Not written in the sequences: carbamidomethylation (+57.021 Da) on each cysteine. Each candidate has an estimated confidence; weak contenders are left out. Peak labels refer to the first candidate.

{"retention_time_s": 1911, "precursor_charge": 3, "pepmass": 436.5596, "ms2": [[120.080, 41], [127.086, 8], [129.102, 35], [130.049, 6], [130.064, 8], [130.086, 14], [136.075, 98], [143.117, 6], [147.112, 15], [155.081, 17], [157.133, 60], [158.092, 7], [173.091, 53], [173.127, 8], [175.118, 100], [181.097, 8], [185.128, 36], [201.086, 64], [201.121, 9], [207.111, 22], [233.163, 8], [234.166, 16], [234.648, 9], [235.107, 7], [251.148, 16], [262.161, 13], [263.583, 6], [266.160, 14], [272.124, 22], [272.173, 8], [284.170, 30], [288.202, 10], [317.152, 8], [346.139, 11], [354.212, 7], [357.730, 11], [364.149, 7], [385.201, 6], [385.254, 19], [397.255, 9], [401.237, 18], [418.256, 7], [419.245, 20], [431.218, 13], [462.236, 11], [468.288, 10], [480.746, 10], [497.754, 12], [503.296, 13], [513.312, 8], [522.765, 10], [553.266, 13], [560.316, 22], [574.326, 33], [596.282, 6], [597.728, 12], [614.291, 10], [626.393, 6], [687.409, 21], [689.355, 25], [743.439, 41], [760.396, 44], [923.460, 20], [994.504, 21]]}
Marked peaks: 147.112 [y1+]; 284.170 [y2+]; 397.255 [y3+]; 560.316 [y4+]; 689.355 [y5+]; 760.396 [y6+]; 923.460 [y7+]; 462.236 [y7++]; 994.504 [y8+]; 497.754 [y8++]; 185.128 [b2+]; 385.201 [b4+]; 129.102 [y1-H2O+]; 130.086 [y1-NH3+]; 266.160 [y2-H2O+]; 553.266 [y9-H2O++]; 157.133 [a2+]; 272.124 [int(AEA)]; 346.139 [int(EAY-H2O)]; 364.149 [int(EAY)]; 136.075 [imm Y]
Candidates:
1. LAEAYAEYLHK - confident, 99%
Modified residues: none; Molecular formula: C61H90N14O18; Calculated monoisotopic mass: 1306.6558 Da; Error: +0.9 ppm; Bond coverage: 9 of 10; Protein: Probable methionine synthase (metr-1, Q09582); Taxon: Caenorhabditis elegans; Measured neutral mass: 1306.657 Da; Residues the ladder does not order: L1-A2

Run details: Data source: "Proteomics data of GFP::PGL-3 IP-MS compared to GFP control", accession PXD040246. The sample was taken from Caenorhabditis elegans. The sample: material: embryos; treatment: heat stress (26 °C); extract: GFP-Trap immunoprecipitation. Proteins were proteolysed with trypsin. How were the spectra acquired? On Orbitrap Exploris 480, using HCD.